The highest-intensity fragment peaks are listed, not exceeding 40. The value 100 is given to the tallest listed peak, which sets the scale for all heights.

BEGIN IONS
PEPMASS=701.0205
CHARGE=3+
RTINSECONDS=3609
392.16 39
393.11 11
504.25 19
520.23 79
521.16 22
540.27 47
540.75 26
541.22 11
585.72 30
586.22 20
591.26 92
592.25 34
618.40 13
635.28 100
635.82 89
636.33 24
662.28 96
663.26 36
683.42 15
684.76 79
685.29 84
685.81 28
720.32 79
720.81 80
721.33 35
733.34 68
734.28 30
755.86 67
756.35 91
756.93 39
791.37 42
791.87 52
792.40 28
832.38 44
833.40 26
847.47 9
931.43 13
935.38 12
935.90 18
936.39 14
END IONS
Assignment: [TMTpro]-AIETQC[Carbamidomethyl]YVVAAAQC[Carbamidomethyl]GR
Conf.: 99%
PTMs: a TMTpro tag on the N-terminus, carbamidomethylation on C6 and carbamidomethylation on C14
Elemental formula: C82[13C]7H146N24[15N]2O28S2
Monoisotopic mass: 2100.0417 Da
Mass error: -1.0 ppm
From protein: Deaminated glutathione amidase (NIT1, Q86X76)
Protein positions: 246-261
Protein's organism: Homo sapiens
Observed mass: 2100.040 Da
Stretches of unproven order: A1-E3, T4-Q5, C6-Y7, G15-R16
Matched peaks: y3 = 392.16, y3 13C = 393.11, y4 = 520.23, y4 13C = 521.16, y5 = 591.26, y5 13C = 592.25, b3 = 618.40, b8++ = 635.28, y6 = 662.28, y6 13C = 663.26, b9++ = 685.29, b10++ = 720.81, y7 = 733.34, y7 13C = 734.28, b11++ = 756.35, b12++ = 791.87, y8 = 832.38, y8 13C = 833.40, b5 = 847.47, y9 = 931.43, b14++ = 935.90

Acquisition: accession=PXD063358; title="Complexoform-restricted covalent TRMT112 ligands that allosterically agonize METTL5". Sample: Homo sapiens. Recorded for this sample: strain: Ramos; material: cells; extract: streptavidin enrichment of probe-labelled proteins (protein-directed ABPP); method: TMT multiplex, MS3, Orbitrap; multiplexed conditions: DMSO or competitors FWG-1A, FWG-1B, FWG-2A, FWG-2B (50 µM, 3 h) followed by alkyne probes FWG-3A, FWG-3B, FWG-4A, FWG-4B (10 µM, 1 h); fraction: 07. Protease used: trypsin. MS2 fragmentation method: CID. Expect fragment mass errors of up to 0.5 m/z.